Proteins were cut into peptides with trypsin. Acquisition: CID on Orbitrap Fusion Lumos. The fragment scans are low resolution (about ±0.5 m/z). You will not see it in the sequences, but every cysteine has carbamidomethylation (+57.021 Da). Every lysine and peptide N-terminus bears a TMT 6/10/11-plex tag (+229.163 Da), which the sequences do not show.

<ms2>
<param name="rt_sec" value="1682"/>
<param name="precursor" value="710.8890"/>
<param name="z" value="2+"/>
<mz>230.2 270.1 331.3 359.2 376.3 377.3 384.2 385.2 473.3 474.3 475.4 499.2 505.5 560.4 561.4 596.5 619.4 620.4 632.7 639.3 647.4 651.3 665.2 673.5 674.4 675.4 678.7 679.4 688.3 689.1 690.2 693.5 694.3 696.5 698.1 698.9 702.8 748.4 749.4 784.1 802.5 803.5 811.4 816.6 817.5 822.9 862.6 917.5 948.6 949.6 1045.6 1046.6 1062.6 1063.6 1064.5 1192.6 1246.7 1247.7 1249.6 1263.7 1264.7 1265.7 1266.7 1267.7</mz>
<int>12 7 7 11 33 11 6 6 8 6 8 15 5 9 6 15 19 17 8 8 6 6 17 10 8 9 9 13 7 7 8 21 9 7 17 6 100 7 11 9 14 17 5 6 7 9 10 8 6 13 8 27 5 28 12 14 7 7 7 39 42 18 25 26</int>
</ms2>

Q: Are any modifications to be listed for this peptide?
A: None.

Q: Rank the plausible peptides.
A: ENSLENEK (99%)

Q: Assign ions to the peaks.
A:
331.3	a(1)
359.2	b(1)
376.3	y(1)
377.3	y(1) M+1
473.3	b(2)
505.5	y(2)
560.4	b(3)
619.4	y(3)
673.5	b(4)
702.8	parent-NH3++
748.4	y(4)
802.5	b(5)
948.6	y(6)
1045.6	b(7)
1062.6	y(7)

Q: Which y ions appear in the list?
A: y1, y2, y3, y4, y6 and y7.

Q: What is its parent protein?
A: Glomulin (GLMN, Q92990), residues 196 to 203.

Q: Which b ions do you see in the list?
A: b1, b2, b3, b4, b5 and b7.